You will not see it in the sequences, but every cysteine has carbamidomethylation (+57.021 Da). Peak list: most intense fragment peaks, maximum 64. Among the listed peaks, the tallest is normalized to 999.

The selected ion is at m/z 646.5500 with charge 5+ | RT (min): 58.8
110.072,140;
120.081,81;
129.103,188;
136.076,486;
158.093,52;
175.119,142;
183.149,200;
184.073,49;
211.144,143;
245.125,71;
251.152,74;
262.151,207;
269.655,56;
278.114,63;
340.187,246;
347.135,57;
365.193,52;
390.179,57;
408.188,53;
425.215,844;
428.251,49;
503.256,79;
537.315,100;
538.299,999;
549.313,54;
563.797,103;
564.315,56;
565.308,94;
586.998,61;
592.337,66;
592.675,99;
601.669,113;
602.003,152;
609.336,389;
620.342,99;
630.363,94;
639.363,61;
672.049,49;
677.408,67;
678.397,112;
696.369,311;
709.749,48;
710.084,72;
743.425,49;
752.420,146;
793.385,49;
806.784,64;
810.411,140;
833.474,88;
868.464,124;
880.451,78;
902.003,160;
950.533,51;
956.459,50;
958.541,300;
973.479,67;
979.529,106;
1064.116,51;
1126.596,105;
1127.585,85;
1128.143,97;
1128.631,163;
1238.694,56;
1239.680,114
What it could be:
- AKDLHLSDVFLKALNHLPLEYNSALYSR with an M+1 precursor (prob. 0.90)
Modifications: none; Intensity explained: 81%; Bond coverage: 18 of 27; Measured neutral mass: 3227.714 Da (M+1 peak); Order not fixed by the main ion series: A1-L4, S7-D8, K12-N15, P18-E20
Ions assigned: y4+ (538.299), y3+ (425.215), immonium Y (136.076), y5+ (609.336), y6+ (696.369), b17++ (958.541), int(PLE) (340.187), y2+ (262.151), int(LP-CO) (183.149), b16++ (902.003), b16+++ M+1 (602.003), b20+++ (752.420), int(LP) (211.144), y1+ (175.119), y7+ (810.411), immonium H (110.072), b11+ (1239.680), b16+++ (601.669), b6+ (678.397), b9+ (979.529), b10+ (1126.596), b10++ (563.797), a5+ (537.315), b11++ (620.342), b20++ (1128.143), b5+ (565.308), b15++ (833.474), immonium F (120.081), b8+ (880.451), int(LH) (251.152), y2-NH3+ (245.125), y8+ (973.479), b21+++ (806.784), int(YN) (278.114), b17+++ (639.363), y4++ (269.655), y3-NH3+ (408.188), int(LNH) (365.193), y1-NH3+ (158.093), y8-NH3+ (956.459), y7-NH3+ (793.385), b4+ (428.251)

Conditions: Sample species: Homo sapiens. Protease: trypsin. Spectra were acquired by HCD fragmentation.